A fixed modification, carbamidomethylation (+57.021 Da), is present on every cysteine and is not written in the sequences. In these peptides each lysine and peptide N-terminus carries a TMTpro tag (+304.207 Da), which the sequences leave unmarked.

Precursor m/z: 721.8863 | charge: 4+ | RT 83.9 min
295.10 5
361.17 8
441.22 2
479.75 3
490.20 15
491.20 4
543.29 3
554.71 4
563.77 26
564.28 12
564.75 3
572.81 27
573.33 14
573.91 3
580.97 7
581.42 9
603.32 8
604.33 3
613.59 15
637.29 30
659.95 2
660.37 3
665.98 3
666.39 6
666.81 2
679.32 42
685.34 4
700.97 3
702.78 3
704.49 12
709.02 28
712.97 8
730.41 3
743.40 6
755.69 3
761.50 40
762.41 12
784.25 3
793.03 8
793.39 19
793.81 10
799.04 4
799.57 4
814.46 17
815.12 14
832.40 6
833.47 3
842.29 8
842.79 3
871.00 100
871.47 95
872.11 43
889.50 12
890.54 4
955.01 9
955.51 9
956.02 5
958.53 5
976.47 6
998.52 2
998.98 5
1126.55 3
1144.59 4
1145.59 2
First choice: FVTDQGVLHTGPALPASGAGTLEWR, probability 0.99
PTMs: only the fixed ones
Chemical formula: C124[13C]7H203N33[15N]2O38
Precursor mass error: -1.5 ppm
Matched intensity: 39%
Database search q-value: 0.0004
Source protein: Putative secreted protein (KY5_3505, A0A291QAL8)
Residues: 468-492
Neutral mass: 2883.516 Da
Residues the ladder does not order: F1-L14, P15-A16, W24-R25
Identified fragments: 361.17 (y2), 490.20 (y3), 603.32 (y4), 704.49 (y5), 761.50 (y6), 832.40 (y7), 889.50 (y8), 976.47 (y9), 1144.59 (y11), 572.81 (y11(2+)), 871.00 (b14(2+)), 955.51 (b16(2+)), 998.52 (b17(2+)), 743.40 (y6-18), 1126.55 (y11-18), 814.46 (b13(2+) or y7-18), 491.20 (y3 isotope), 604.33 (y4 isotope), 762.41 (y6 isotope), 833.47 (y7 isotope), 890.54 (y8 isotope), 1145.59 (y11 isotope)

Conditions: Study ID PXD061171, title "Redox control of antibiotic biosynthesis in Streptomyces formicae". The material is from Streptomyces formicae. Conditions of this sample: material: whole-cell biomass; medium: SFM agar; time: 5 days growth. Enzymatic digestion was performed using trypsin. Instrument and fragmentation method: Orbitrap Eclipse, CID. Fragment masses are of low resolution, good to about 0.5 m/z.